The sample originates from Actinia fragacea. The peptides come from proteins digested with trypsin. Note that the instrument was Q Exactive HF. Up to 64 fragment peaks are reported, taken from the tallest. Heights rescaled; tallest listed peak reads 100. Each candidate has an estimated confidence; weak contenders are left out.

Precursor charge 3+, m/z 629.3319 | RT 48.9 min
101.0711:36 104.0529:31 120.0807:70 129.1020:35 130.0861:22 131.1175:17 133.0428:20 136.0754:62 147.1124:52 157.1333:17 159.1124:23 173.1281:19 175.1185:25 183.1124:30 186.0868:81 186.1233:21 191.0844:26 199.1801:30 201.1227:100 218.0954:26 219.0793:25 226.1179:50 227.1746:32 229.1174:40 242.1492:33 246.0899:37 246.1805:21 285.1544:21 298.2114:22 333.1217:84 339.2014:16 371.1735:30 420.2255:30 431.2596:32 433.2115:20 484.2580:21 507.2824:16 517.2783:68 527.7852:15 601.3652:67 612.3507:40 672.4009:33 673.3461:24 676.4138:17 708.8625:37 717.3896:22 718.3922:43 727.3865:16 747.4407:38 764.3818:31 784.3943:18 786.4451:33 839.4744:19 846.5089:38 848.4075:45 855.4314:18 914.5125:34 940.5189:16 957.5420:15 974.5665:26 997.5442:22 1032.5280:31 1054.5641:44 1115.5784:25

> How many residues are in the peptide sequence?
The peptide has 17 residues.

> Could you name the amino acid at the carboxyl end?
Residue: lysine (K).

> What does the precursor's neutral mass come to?
Applying (m/z − 1.00728) × 3 yields 1884.974 Da.

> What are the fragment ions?
147.11 is y1, 676.41 is y5, 839.47 is y6, 940.52 is y7, 997.54 is y8, 1054.56 is y9, 527.79 is y9^2+, 673.35 is y12^2+, 708.86 is y13^2+, 229.12 is b2, 129.10 is y1-18, 130.09 is y1-17, 764.38 is y14-17^2+, 201.12 is a2, 101.07 is immonium Q, 120.08 is immonium F, 136.08 is immonium Y

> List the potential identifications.
EVLQAGSFGGTYYRPIK
Posterior probability: 99%

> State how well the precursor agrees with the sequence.
Compared with the calculated m/z (629.3317), the error amounts to +0.3 ppm.

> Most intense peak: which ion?
m/z: 201.1227 | Ion: a2 | Description: the first 2 residues (EV), charge 1+, minus CO

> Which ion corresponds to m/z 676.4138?
That's y5 at m/z 676.4138, in other words the last 5 residues (YRPIK), charge 1+.